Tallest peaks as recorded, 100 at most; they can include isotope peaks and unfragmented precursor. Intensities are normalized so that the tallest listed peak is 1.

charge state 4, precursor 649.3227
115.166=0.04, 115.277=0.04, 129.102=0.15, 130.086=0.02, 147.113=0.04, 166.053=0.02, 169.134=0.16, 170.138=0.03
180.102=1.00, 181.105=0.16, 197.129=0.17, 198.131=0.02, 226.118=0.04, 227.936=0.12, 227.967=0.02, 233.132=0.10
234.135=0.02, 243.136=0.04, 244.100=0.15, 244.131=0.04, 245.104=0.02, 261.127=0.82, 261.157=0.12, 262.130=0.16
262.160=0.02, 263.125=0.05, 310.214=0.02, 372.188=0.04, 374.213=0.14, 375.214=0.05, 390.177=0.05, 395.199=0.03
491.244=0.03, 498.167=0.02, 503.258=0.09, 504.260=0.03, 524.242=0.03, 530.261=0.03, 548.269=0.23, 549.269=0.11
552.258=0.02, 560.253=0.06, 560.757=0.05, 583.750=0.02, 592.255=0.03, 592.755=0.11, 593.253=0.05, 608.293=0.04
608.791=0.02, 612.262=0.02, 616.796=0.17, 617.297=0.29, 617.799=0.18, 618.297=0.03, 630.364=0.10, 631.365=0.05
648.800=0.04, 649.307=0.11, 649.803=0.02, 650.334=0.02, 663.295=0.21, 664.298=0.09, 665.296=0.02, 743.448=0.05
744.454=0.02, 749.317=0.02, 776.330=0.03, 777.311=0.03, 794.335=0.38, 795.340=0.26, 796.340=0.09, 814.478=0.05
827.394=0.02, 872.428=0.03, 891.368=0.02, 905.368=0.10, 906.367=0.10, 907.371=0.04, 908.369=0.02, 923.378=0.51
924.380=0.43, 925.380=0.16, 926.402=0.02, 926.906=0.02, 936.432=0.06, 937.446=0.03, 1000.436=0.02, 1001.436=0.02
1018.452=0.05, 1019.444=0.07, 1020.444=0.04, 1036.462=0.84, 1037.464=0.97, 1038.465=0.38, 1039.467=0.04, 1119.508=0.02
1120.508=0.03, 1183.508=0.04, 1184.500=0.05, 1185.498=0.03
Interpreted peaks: nothing assigned
Best match: unknown
Observed mass: 2593.262 Da
Seems to contain ions of: LM[+15.9949]IEMDGTENK (2+, m/z 648.79): 147.113 = y1; 261.127 = b2; 261.157 = y2; 374.213 = b3; 491.244 = y4; 548.269 = y5; 663.295 = y6; 749.317 = b6; 794.335 = y7; 923.378 = y8; 1036.462 = y9

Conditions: Species listed for the study: Mus musculus and Heterocephalus glaber. Conditions of this sample: extract: in-gel tryptic digest. Enzyme: trypsin. Note that the data were acquired on Orbitrap Exploris 480 with HCD fragmentation.